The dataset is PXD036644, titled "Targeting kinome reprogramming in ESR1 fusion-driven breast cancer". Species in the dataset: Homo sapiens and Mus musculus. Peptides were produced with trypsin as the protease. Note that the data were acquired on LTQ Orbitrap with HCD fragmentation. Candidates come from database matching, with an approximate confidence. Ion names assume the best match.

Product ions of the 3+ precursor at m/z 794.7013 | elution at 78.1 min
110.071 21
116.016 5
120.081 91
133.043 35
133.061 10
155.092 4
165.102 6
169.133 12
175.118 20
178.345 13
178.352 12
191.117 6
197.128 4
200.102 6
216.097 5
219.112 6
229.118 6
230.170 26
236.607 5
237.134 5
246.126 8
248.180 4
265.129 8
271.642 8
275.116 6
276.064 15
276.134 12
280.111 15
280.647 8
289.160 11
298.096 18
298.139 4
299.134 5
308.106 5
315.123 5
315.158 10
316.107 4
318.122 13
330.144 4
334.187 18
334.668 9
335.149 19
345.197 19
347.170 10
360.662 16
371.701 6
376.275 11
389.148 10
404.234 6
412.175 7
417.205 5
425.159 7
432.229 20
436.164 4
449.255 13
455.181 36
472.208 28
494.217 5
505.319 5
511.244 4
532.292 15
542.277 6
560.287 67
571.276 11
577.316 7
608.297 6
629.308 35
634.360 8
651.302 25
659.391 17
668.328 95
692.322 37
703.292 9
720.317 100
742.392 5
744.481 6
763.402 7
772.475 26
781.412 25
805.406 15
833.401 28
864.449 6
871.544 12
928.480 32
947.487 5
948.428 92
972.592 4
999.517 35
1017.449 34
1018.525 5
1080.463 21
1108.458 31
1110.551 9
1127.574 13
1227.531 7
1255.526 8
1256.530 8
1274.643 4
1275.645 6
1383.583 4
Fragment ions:
110.07 → immonium H
120.08 → immonium F
133.04 → immonium C(cam)
169.13 → internal-PV-28
175.12 → y1
191.12 → internal-AF-28
197.13 → internal-PV
200.10 → internal-QA
216.10 → internal-SQ
219.11 → internal-AF
229.12 → internal-ID
230.17 → cleaved tag
236.61 → y3^2
237.13 → internal-VH
276.06 → internal-DC[Carbamidomethyl]
276.13 → internal-FQ
280.11 → internal-C[Carbamidomethyl]F-28
298.10 → internal-HC[Carbamidomethyl]
308.11 → internal-C[Carbamidomethyl]F
318.12 → y2-17
334.19 → internal-PVH
334.67 → y5^2
335.15 → y2
345.20 → b1
347.17 → internal-FQA
389.15 → internal-C[Carbamidomethyl]ID
404.23 → a2
432.23 → b2
436.16 → internal-C[Carbamidomethyl]FQ
455.18 → y3-17
472.21 → y3
494.22 → internal-PVHC[Carbamidomethyl]
532.29 → a3
542.28 → b3-18
560.29 → b3
571.28 → y4
629.31 → y10-17^2
651.30 → y5-17
668.33 → y5
692.32 → a4
703.29 → b4-17
720.32 → b4
781.41 → y6
805.41 → a5
833.40 → b5
928.48 → y7
948.43 → b6
999.52 → y8
1080.46 → a7
1108.46 → b7
1110.55 → y9-17
1127.57 → y9
1227.53 → a8
1255.53 → b8
1256.53 → b8 13C
1274.64 → y10
1275.65 → y10 13C
1383.58 → b9
Proposed peptide: [TMT6plex]-DSQC[Carbamidomethyl]IDC[Carbamidomethyl]FQAFLPVHC[Carbamidomethyl]R
Posterior probability: 99%
Mods: a TMT 6/10/11-plex tag on the N-terminus, carbamidomethylation on C4, carbamidomethylation on C7 and carbamidomethylation on C16
Precursor error: -4.1 ppm
Bond coverage: 16 of 16
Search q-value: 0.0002
Residues whose order the peaks leave open: none